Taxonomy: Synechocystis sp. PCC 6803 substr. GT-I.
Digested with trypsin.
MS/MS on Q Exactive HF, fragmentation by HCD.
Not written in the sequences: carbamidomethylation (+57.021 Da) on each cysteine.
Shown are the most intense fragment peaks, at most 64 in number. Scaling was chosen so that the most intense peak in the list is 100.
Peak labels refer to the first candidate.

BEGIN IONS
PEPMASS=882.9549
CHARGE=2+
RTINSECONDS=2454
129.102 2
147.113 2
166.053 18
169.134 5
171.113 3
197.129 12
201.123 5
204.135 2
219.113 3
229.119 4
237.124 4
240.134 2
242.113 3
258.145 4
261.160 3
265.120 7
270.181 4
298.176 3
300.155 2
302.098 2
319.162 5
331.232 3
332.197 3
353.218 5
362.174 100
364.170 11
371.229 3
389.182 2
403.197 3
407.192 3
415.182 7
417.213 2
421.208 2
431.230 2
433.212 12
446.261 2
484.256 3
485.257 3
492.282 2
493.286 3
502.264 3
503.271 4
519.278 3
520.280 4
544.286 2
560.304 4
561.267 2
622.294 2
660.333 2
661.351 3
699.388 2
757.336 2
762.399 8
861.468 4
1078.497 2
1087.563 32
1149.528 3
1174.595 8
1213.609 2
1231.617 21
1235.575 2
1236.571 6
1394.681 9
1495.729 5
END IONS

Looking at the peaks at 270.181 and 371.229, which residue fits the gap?
The interval measures 101.048 and matches threonine (T), residue mass 101.048.

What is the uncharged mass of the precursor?
Evaluating 2 × (m/z − 1.00728) gives 1763.895 Da.

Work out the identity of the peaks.
129.102 [y1-H2O], 147.113 [y1], 171.113 [b2], 240.134 [int(GVT-H2O)], 242.113 [int(GSP)], 258.145 [int(GVT)], 270.181 [b3], 300.155 [int(N(+0.98)AL)], 331.232 [y3], 353.218 [b4-H2O], 371.229 [b4], 421.208 [int(GVTY)], 446.261 [y4], 544.286 [y11^2], 560.304 [y6], 660.333 [b7-H2O], 661.351 [y7], 762.399 [y8], 861.468 [y9], 1087.563 [y11], 1174.595 [y12], 1213.609 [y13-H2O], 1231.617 [y13], 1394.681 [y14], 1495.729 [y15]

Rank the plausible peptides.
IGVTYGSPEVTTGGN(+0.98)ALK, probability 0.95